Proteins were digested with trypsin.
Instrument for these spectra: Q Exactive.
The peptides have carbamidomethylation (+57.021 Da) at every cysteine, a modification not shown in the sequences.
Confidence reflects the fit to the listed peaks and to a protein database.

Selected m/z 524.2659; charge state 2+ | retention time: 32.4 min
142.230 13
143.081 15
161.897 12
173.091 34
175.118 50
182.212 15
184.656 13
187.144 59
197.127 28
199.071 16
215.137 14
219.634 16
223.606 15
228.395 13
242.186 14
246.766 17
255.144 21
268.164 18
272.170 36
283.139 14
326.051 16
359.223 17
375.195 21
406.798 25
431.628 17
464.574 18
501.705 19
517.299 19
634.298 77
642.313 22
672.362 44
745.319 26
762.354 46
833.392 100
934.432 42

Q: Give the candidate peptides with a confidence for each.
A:
1. LTAQCVAER	very strong

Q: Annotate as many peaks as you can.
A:
y1 175.118
y3 375.195
y5 634.298
y6 762.354
y7 833.392
y8 934.432
b2 215.137
y6-NH3 745.319
b2-H2O 197.127
b3-H2O 268.164
a2 187.144
internal-TA 173.091

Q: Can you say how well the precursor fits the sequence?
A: Calc. m/z 524.2662, error -0.6 ppm.

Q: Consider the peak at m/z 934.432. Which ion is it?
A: The m/z 934.432 peak is y8, meaning the last 8 residues (TAQCVAER), charge 1+.

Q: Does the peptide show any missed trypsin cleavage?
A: No, none.

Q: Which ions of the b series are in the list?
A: b2.